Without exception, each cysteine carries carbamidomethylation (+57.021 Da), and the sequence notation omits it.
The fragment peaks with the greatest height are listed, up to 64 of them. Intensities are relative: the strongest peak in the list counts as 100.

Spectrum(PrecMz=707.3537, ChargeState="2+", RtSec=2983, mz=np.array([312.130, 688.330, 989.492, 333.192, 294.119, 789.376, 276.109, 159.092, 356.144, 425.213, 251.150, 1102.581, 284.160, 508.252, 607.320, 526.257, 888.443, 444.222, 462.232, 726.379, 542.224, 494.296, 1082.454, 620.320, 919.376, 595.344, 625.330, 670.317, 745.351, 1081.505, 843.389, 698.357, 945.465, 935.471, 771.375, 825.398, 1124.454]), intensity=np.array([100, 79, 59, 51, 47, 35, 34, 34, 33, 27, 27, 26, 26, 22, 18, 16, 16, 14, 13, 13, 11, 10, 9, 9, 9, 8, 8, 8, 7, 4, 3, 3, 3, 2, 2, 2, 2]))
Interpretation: SSHLTVTPEEWK, probability 0.99
Modifications: none; Formula: C63H96N16O21; Mass error: -0.5 ppm; Intensity explained: 85%; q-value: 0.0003; Precursor neutral mass: 1412.693 Da; Residues the ladder does not order: P8-E9, W11-K12
Assignments: b(3) at 312.130, y(5) at 688.330, y(8) at 989.492, y(2) at 333.192, b(3)-18 at 294.119, y(6) at 789.376, immonium W at 159.092, int PEE at 356.144, b(4) at 425.213, int HL at 251.150, y(9) at 1102.581, b(5)-18 at 508.252, b(6)-18 at 607.320, b(5) at 526.257, y(7) at 888.443, y(3)-18 at 444.222, y(3) at 462.232, b(7) at 726.379, int PEEW at 542.224, y(10)^2+ at 620.320, b(6) at 625.330, y(5)-18 at 670.317, b(10) at 1081.505

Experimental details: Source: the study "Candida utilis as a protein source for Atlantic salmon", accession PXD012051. Species of origin: Salmo salar. Sample conditions: material: blood plasma. Protease: trypsin. MS instrument: Q Exactive.